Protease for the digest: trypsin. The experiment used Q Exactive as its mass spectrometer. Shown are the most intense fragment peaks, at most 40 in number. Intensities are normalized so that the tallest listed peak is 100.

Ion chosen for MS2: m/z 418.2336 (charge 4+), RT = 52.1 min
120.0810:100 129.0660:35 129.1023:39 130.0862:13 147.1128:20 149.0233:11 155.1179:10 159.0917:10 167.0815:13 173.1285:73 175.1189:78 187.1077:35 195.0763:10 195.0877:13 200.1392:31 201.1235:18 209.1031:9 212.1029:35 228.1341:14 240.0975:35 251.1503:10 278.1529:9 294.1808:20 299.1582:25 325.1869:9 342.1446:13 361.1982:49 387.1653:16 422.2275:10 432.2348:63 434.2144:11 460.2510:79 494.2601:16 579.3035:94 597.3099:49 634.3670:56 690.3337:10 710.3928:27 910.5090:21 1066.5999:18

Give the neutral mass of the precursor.
That works out to 1668.905 Da: (m/z − 1.00728) × 4.

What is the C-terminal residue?
Arginine (R)

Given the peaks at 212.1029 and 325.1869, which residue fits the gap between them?
The spacing of 113.0840 matches leucine or isoleucine (L/I), whose residue mass is 113.0841.

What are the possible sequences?
PNIAAHGVTVLHGLDR, probability 99%

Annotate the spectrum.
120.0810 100 unknown
129.0660 35 unknown
129.1023 39 unknown
130.0862 13 unknown
147.1128 20 unknown
149.0233 11 unknown
155.1179 10 unknown
159.0917 10 unknown
167.0815 13 unknown
173.1285 73 unknown
175.1189 78 y1
187.1077 35 unknown
195.0763 10 b2-NH3
195.0877 13 unknown
200.1392 31 unknown
201.1235 18 unknown
209.1031 9 unknown
212.1029 35 b2
228.1341 14 unknown
240.0975 35 unknown
251.1503 10 unknown
278.1529 9 unknown
294.1808 20 unknown
299.1582 25 y5++
325.1869 9 b3
342.1446 13 unknown
361.1982 49 unknown
387.1653 16 unknown
422.2275 10 b9-H2O++
432.2348 63 unknown
434.2144 11 unknown
460.2510 79 y4
494.2601 16 unknown
579.3035 94 y5-H2O
597.3099 49 y5
634.3670 56 unknown
690.3337 10 unknown
710.3928 27 y6
910.5090 21 y8
1066.5999 18 y10

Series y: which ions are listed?
y1, y4, y5, y6, y8 and y10.

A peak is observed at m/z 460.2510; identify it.
For m/z 460.2510, the assignment is y4: the last 4 residues (GLDR), charge 1+.

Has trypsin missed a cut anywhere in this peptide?
Count: 0.

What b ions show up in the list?
b2 and b3.